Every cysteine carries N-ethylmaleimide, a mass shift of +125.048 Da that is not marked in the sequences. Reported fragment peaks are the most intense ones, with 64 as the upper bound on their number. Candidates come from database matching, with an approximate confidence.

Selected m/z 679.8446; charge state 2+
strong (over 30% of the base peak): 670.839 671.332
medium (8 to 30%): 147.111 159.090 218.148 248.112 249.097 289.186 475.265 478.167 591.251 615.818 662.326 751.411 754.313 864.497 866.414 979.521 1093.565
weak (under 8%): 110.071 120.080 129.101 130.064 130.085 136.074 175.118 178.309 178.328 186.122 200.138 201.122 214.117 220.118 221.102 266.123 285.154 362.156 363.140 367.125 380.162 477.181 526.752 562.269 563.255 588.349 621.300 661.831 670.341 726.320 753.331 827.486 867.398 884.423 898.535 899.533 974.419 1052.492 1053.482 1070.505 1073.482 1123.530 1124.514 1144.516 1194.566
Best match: QHNDLYLWAAK, secure, 99%
Monoisotopic mass: 1357.6779 Da
Precursor mass error: -2.4 ppm
Bond coverage: 10 of 10
Order not fixed by the main ion series: none
Assignments: 147.11 y1, 218.15 y2, 289.19 y3, 475.27 y4, 588.35 y5, 751.41 y6, 864.50 y7, 979.52 y8, 1093.57 y9, 615.82 y10²⁺, 266.12 b2, 380.16 b3, 884.42 b7, 1070.51 b8, 129.10 y1-H2O, 130.09 y1-NH3, 200.14 y2-H2O, 201.12 y2-NH3, 248.11 b2-H2O, 249.10 b2-NH3, 362.16 b3-H2O, 363.14 b3-NH3, 477.18 b4-H2O, 478.17 b4-NH3, 591.25 b5-NH3, 753.33 b6-H2O, 754.31 b6-NH3, 866.41 b7-H2O, 867.40 b7-NH3, 1052.49 b8-H2O, 1053.48 b8-NH3, 526.75 b8-H2O²⁺, 1123.53 b9-H2O, 1124.51 b9-NH3, 562.27 b9-H2O²⁺, 1194.57 b10-H2O, 670.84 parent-H2O²⁺, 671.33 parent-NH3²⁺, 110.07 imm(H), 136.07 imm(Y), 159.09 imm(W)

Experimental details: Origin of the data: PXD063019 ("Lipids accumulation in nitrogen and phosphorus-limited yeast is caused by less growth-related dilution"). Species listed for the study: Yarrowia lipolytica and Rhodotorula toruloides. Conditions of this sample: strain: IFO0880; material: cells; method: label-free data-dependent acquisition, Orbitrap Fusion Lumos. Proteins were subjected to digestion with trypsin. Fragmented by HCD.